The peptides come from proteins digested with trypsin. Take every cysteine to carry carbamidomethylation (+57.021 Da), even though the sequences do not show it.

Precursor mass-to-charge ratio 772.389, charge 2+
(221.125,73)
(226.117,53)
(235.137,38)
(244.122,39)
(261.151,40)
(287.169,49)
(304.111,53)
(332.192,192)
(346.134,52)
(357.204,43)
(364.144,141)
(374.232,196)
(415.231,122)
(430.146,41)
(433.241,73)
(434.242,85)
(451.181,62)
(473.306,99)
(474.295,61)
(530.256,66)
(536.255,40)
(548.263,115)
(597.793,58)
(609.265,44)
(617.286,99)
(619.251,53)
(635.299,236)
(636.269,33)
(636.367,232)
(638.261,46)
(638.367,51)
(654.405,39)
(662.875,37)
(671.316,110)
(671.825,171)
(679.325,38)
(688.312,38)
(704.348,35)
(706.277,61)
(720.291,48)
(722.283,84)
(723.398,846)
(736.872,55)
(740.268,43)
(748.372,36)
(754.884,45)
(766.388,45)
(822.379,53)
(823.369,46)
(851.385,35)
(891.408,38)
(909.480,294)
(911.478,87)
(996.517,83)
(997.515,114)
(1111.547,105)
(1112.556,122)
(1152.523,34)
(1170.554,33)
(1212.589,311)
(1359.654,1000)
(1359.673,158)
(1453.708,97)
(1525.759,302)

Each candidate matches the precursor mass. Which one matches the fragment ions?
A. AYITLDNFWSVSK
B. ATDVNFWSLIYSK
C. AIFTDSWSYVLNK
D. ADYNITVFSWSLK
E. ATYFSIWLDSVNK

Candidate C, AIFTDSWSYVLNK.

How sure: 99%
Assignments:
261.151: y2+
473.306: y4+
636.367: y5+
723.398: y6+
909.480: y7+
996.517: y8+
1111.547: y9+
1212.589: y10+
1359.654: y11+
736.872: y12++
332.192: b3+
433.241: b4+
548.263: b5+
635.299: b6+
1170.554: b10+
597.793: y10-H2O++
671.316: y11-H2O++
671.825: y11-NH3++
415.231: b4-H2O+
530.256: b5-H2O+
617.286: b6-H2O+
1152.523: b10-H2O+
304.111: internal-TDS
451.181: internal-FTDS
1112.556: y9+ 13C